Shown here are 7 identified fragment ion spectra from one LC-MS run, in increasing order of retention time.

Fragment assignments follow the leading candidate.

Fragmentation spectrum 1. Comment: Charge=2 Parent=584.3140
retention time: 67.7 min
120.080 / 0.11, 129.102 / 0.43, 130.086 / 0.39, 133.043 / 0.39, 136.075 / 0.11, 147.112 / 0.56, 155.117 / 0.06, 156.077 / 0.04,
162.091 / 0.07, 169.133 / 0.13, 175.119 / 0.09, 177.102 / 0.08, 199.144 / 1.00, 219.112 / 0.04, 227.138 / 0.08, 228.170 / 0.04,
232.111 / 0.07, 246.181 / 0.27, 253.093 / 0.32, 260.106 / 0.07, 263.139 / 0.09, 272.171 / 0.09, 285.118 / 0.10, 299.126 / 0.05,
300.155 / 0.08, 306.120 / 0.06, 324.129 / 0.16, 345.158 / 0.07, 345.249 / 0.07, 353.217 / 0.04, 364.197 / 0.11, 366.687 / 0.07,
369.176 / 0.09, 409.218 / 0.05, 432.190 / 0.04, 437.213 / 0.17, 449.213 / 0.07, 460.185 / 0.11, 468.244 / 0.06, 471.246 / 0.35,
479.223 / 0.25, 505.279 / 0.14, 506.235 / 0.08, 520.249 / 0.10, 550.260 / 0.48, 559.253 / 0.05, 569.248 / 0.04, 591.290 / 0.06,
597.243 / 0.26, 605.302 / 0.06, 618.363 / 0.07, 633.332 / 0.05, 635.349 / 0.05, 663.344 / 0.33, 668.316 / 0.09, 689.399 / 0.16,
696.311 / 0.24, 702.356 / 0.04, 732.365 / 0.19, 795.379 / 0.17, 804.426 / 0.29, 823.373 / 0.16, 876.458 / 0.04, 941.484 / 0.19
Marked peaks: y1 147.112, y2 246.181, y3 345.249, y4 505.279, y5 618.363, y6 689.399, y7 804.426, y8 941.484, y8^2+ 471.246, b2 227.138, b3 364.197, b4 479.223, b5 550.260, b6 663.344, b7 823.373, y1-H2O 129.102, y1-NH3 130.086, y2-H2O 228.170, a2 199.144, a6 635.349, a7 795.379, internal C[Carbamidomethyl]V-CO 232.111, internal HD 253.093, internal C[Carbamidomethyl]V 260.106, internal DAL 300.155, internal HDA 324.129, internal ALC[Carbamidomethyl] 345.158, internal LHDA 437.213, internal DALC[Carbamidomethyl] 460.185, C(cam) immonium 133.043
Plausible peptides:
  [Delta:H(2)C(2)]-SLHDALC[Carbamidomethyl]VVK: 90%
Precursor neutral mass: 1166.613 Da; Order taken from the database: S1-L2

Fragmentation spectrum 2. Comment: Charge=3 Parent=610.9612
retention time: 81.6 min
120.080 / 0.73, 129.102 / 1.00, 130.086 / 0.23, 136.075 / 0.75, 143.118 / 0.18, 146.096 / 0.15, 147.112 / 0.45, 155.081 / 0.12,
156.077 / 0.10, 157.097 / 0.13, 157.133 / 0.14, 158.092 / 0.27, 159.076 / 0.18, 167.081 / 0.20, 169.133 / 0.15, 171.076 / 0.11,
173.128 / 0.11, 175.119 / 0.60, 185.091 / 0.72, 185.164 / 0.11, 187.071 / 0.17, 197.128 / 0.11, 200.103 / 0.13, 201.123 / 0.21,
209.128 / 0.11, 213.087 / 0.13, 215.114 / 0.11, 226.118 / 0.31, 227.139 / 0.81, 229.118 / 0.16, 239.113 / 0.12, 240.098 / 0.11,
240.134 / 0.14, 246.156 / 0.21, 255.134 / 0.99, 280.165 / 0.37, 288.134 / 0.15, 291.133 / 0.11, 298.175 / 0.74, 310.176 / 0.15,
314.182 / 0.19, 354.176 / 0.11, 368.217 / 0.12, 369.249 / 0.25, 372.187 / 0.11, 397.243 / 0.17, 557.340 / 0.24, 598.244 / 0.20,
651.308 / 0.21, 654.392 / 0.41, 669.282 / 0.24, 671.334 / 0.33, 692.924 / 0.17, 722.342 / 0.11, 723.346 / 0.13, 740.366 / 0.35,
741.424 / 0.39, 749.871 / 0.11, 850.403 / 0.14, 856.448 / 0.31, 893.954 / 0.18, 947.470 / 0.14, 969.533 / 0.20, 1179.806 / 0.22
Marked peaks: y1 175.119, y2 246.156, y5 651.308, y6 722.342, y7 850.403, b2 226.118, b3 354.176, b5 598.244, b6 669.282, y1-NH3 158.092, F immonium 120.080
Plausible peptides:
  [Delta:H(2)C(2)]-AQQEDALAQQAFEEAR: 90%
Precursor neutral mass: 1829.862 Da; Order taken from the database: A1-Q2, E4-D5, L7-Q9, F12-E14

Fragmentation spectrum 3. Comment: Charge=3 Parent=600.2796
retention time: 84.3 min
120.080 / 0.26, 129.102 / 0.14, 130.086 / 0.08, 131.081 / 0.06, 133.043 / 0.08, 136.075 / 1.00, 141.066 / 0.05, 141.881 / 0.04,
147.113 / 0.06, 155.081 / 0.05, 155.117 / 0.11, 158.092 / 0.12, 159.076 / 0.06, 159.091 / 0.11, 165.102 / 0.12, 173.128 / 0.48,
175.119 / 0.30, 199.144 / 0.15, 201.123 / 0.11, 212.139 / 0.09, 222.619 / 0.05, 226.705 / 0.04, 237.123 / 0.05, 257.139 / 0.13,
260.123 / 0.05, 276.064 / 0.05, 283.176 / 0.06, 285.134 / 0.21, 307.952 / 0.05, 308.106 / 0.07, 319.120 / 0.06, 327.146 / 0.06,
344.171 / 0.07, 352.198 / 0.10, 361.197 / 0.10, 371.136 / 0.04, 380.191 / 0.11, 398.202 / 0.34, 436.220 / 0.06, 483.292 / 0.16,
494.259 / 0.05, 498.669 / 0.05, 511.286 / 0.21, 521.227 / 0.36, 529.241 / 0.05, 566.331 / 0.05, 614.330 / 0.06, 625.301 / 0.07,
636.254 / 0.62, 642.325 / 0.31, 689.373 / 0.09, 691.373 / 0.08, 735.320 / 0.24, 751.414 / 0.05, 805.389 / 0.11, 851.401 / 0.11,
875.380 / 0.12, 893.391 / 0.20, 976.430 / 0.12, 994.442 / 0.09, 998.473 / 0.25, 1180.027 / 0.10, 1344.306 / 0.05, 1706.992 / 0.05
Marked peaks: y1 175.119, y2 361.197, y3 521.227, y4 636.254, y5 735.320, y7 893.391, y8 994.442, b1 155.117, b2 212.139, b3 283.176, b4 398.202, b5 511.286, b6 642.325, b7 805.389, y1-NH3 158.092, y2-NH3 344.171, y7-H2O 875.380, y8-H2O 976.430, b4-H2O 380.191, b5-NH3 494.259, b6-NH3 625.301, a5 483.292, a6 614.330, internal TG-CO 131.081, internal TG-H2O 141.066, internal TG 159.076, internal TV-CO 173.128, internal TV 201.123, internal TGT 260.123, internal DC[Carbamidomethyl] 276.064, C(cam) immonium 133.043, Y immonium 136.075, W immonium 159.091
Plausible peptides:
  [Delta:H(2)C(2)]-KGADIMYTGTVDC[Carbamidomethyl]WR: 85%
Precursor neutral mass: 1797.817 Da; Order taken from the database: G9-T10

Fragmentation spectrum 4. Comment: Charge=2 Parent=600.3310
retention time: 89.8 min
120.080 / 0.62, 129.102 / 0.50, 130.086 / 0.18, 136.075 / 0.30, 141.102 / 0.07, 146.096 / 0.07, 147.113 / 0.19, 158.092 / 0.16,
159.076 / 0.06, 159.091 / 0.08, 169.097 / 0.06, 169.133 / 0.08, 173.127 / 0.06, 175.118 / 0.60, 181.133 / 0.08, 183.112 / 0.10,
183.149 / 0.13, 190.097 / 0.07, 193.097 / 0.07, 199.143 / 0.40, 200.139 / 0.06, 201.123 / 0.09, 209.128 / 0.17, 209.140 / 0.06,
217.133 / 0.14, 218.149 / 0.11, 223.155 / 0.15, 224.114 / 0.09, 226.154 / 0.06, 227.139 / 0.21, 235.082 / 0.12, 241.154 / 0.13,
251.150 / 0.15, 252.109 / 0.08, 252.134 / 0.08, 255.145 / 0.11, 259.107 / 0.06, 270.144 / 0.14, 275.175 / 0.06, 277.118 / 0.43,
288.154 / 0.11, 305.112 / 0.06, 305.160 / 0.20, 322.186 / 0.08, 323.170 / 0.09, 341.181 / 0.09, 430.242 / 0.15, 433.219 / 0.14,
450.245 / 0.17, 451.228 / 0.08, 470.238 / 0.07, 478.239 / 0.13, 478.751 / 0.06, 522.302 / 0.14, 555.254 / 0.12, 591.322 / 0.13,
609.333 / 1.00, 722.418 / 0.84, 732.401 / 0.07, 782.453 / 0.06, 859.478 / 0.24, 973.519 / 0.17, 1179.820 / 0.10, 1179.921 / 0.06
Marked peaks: y1 175.118, y2 322.186, y4 522.302, y5 609.333, y6 722.418, y7 859.478, y7^2+ 430.242, y8 973.519, b2 227.139, b3 341.181, b4 478.239, b5 591.322, y1-NH3 158.092, y2-NH3 305.160, y8-NH3^2+ 478.751, b2-H2O 209.128, b3-H2O 323.170, a2 199.143, a4 450.245, internal IS-CO 173.127, internal IS-H2O 183.112, internal IS 201.123, internal HI-CO 223.155, internal NH-CO 224.114, internal HI 251.150, internal NH 252.109, internal ISS-H2O 270.144, internal ISS 288.154, F immonium 120.080
Plausible peptides:
  [Delta:H(2)C(2)]-LSNHISSLFR: 90%
Precursor neutral mass: 1198.647 Da; Order taken from the database: L1-S2, S7-L8

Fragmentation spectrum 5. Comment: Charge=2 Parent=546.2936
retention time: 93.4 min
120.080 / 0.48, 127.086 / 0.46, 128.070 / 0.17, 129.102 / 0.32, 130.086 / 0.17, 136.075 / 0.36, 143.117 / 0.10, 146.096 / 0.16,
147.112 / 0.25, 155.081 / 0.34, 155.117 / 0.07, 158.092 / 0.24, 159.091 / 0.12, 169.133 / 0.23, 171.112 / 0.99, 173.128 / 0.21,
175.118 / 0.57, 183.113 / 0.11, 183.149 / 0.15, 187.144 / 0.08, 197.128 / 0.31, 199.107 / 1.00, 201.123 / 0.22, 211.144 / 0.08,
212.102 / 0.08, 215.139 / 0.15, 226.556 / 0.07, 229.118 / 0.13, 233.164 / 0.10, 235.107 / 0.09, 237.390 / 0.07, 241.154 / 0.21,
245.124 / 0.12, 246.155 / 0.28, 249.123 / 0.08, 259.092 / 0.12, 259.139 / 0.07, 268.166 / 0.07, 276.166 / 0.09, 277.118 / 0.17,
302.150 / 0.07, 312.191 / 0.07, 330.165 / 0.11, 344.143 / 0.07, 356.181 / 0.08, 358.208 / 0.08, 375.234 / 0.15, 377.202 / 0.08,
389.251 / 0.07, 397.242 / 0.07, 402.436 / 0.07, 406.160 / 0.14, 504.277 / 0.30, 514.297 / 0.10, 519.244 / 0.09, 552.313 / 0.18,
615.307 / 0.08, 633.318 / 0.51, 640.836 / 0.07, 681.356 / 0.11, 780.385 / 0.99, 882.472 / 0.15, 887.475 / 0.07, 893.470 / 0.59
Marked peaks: y1 175.118, y3 375.234, y4 504.277, y5 633.318, y6 780.385, y7 893.470, b1 128.070, b2 199.107, b3 312.191, y1-NH3 158.092, y2-NH3 245.124, y3-NH3 358.208, y5-H2O 615.307, a2 171.112, internal IS-CO 173.128, internal IS-H2O 183.113, internal IS 201.123, internal FE-CO 249.123, internal EE 259.092, internal FE 277.118, internal EIS 330.165, internal FEE 406.160, internal LFEE 519.244, F immonium 120.080
Plausible peptides:
  [Delta:H(2)C(2)]-TALFEEISR: 85%
Precursor neutral mass: 1090.573 Da; Order taken from the database: I7-S8

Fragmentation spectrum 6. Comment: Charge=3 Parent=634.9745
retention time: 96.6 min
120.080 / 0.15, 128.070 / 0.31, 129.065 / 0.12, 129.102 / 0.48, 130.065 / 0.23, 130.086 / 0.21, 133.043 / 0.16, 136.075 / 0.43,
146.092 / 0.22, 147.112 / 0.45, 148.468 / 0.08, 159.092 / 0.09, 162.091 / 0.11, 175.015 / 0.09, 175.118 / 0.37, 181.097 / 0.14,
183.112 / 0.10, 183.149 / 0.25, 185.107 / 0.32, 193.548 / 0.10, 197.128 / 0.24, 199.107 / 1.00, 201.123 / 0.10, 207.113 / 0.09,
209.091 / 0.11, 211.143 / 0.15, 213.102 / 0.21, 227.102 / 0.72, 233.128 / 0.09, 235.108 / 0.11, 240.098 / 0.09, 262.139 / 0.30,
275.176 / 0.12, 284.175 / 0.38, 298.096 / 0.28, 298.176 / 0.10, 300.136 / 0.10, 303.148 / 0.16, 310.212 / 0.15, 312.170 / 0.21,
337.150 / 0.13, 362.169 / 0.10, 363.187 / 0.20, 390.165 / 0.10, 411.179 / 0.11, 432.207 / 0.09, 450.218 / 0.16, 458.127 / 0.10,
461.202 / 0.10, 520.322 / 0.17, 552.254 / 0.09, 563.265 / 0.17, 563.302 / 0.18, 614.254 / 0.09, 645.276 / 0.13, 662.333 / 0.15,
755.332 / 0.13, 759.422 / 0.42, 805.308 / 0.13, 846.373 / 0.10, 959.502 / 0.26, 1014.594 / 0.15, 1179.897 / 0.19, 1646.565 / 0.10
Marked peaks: y1 147.112, y2 262.139, y3 363.187, y4 450.218, y5 563.302, y7 759.422, b2 227.102, b3 390.165, b4 461.202, y1-H2O 129.102, y1-NH3 130.086, y4-H2O 432.207, b2-H2O 209.091, a1 128.070, a2 199.107, a3 362.169, internal LPV 310.212, internal LC[Carbamidomethyl]H 411.179, internal C[Carbamidomethyl]HC[Carbamidomethyl] 458.127, C(cam) immonium 133.043, Y immonium 136.075
Plausible peptides:
  [Delta:H(2)C(2)]-EAYALC[Carbamidomethyl]HC[Carbamidomethyl]LPVLSTDK: 90%
Precursor neutral mass: 1901.902 Da; Order taken from the database: E1-A2, L5-L9, P10-V11

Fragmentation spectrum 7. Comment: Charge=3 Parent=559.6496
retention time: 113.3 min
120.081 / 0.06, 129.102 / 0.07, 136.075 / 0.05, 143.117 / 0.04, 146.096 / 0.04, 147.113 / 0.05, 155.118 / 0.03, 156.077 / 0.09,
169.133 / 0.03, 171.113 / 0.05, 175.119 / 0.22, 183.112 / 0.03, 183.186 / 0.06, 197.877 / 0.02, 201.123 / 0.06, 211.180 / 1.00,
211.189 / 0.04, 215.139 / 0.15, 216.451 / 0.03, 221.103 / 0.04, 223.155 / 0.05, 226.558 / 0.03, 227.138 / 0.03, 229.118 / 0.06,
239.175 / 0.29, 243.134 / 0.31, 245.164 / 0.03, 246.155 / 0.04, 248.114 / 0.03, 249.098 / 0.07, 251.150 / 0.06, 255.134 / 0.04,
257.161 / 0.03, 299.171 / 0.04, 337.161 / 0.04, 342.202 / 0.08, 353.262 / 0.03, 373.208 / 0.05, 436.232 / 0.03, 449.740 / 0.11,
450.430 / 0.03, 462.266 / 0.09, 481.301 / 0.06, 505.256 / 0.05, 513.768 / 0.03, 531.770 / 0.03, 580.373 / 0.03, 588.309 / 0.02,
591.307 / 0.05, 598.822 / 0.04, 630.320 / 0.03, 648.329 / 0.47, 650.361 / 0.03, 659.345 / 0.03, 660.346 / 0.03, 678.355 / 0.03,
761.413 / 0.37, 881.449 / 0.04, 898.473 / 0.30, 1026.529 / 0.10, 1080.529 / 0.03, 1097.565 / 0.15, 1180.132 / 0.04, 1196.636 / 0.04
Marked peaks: y1 175.119, y4 462.266, y5 591.307, y6 648.329, y7 761.413, y8 898.473, y8^2+ 449.740, y9 1026.529, y9^2+ 513.768, y10 1097.565, y11 1196.636, y11^2+ 598.822, b2 239.175, b4 481.301, b5 580.373, y2-NH3 257.161, y6-H2O 630.320, y8-NH3 881.449, y9-NH3^2+ 505.256, a2 211.180, internal VA-CO 143.117, internal VA 171.113, internal TV-H2O 183.112, internal TV 201.123, internal LE-CO 215.139, internal HL-CO 223.155, internal EV 229.118, internal LE 243.134, internal HL 251.150, internal VAQ 299.171, internal AQH 337.161, internal VLE 342.202, internal VAQH 436.232
Plausible peptides:
  [Delta:H(2)C(2)]-LVLEVAQHLGESTVR: 85%
Precursor neutral mass: 1675.927 Da; Order taken from the database: L1-V2, L3-E4, S12-V14

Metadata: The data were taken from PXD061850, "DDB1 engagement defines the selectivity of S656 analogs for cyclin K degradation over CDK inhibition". Species: Homo sapiens. Sample details: strain: OCI-AML5; material: cells. The digestion used trypsin. Spectra were acquired by HCD fragmentation; the instrument was Q Exactive HF.